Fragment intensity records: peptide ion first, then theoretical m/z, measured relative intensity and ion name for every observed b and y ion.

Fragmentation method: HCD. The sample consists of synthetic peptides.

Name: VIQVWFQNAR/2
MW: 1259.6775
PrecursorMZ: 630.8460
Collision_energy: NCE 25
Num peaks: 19
175.119 3 y1
213.160 25 b2
246.156 3 y2
318.167 1 y5^2
341.218 73 b3
360.199 10 y3
411.206 6 y6^2
440.287 25 b4
460.741 1 y7^2
488.258 18 y4
524.770 33 y8^2
581.312 7 y9^2
626.366 9 b5
635.326 48 y5
773.434 4 b6
821.405 100 y6
901.493 1 b7
920.474 63 y7
1048.532 43 y8

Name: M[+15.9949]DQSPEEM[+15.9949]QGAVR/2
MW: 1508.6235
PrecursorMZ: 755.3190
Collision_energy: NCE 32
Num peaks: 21
175.119 12 y1
263.070 32 b2
274.187 8 y2
345.224 4 y3
391.128 39 b3
402.246 15 y4
478.160 26 b4
516.743 30 y9^2
530.305 11 y5
560.259 5 y10^2
624.288 1 y11^2
677.340 13 y6
704.256 1 b6
806.383 12 y7
833.298 1 b7
935.425 8 y8
1032.478 100 y9
1108.392 1 b9
1119.510 43 y10
1247.568 6 y11
1362.595 3 y12

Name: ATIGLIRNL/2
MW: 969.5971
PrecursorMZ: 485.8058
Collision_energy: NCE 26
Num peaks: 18
132.102 5 y1
173.092 15 b2
246.145 2 y2
286.176 1 b3
314.711 1 y5^2
343.198 6 b4
399.763 21 y7^2
402.246 10 y3
420.259 1 b8^2
450.287 2 y8^2
456.282 3 b5
515.330 27 y4
628.414 15 y5
685.436 100 y6
725.467 3 b7
798.520 38 y7
839.510 2 b8
899.567 2 y8

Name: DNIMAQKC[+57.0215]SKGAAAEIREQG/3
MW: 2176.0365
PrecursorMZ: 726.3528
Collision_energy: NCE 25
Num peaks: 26
204.098 8 y2
230.077 82 b2
343.161 62 b3
474.202 8 b4
489.242 9 y4
545.239 9 b5
565.302 7 y11^2
588.779 12 b10^2
602.326 27 y5
617.289 12 b11^2
652.808 21 b12^2
688.326 44 b13^2
688.833 40 y13^2
723.845 6 b14^2
731.368 25 y6
752.880 15 y14^2
788.366 14 b15^2
802.405 38 y7
816.910 33 y15^2
852.428 87 y16^2
873.442 25 y8
917.949 100 y17^2
944.480 14 y9
974.491 16 y18^2
1001.501 38 y10
1048.455 8 b9